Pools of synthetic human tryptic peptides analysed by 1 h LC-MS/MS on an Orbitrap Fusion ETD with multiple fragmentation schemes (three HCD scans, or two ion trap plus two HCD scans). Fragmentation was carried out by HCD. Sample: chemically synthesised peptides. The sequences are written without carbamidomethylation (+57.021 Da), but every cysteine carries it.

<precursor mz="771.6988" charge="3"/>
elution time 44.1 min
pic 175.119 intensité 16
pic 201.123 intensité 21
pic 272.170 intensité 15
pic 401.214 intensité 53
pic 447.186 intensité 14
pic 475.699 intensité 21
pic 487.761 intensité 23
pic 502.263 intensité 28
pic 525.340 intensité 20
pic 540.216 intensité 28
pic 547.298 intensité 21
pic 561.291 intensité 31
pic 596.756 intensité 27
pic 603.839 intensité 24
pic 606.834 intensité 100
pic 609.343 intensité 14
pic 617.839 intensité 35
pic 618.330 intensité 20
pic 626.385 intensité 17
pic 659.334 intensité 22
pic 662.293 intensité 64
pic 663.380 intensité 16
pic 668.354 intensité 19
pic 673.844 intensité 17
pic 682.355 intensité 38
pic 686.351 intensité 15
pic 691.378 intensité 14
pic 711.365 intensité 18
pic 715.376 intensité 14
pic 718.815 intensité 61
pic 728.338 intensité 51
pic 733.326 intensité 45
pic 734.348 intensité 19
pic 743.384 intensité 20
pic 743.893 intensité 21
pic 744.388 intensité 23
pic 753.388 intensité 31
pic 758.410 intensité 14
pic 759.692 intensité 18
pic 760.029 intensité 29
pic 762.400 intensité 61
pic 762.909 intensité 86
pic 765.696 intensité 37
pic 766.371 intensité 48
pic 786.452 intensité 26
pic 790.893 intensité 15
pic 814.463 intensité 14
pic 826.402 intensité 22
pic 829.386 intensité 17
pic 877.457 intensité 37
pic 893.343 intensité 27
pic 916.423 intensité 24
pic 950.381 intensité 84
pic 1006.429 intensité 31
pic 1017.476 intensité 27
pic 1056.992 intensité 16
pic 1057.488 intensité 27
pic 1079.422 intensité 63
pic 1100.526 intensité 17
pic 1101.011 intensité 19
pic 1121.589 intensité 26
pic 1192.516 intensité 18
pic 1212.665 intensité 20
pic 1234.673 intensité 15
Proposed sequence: ISTFKNWPFLEGCACTPER, 0.99
Calculated mass: 2312.0718 Da
Error: +1.2 ppm
Matched intensity: 50%
Cleavages seen: 13 of 18
Stretches of unproven order: I1-S2, T3-N6, P17-E18
Ion assignments:
175.119: y1
401.214: y3
502.263: y4
662.293: y5
733.326: y6
893.343: y7
447.186: y7(2+)
950.381: y8
475.699: y8(2+)
1079.422: y9
540.216: y9(2+)
1192.516: y10
596.756: y10(2+)
718.815: y12(2+)
1056.992: y17(2+)
201.123: b2
691.378: b6
877.457: b7
487.761: b8(2+)
1121.589: b9
561.291: b9(2+)
1234.673: b10
617.839: b10(2+)
682.355: b11(2+)
790.893: b13(2+)
826.402: b14(2+)
673.844: b11-NH3(2+)
663.380: a6
765.696: parent-H2O(3+)
1057.488: y17(2+) iso1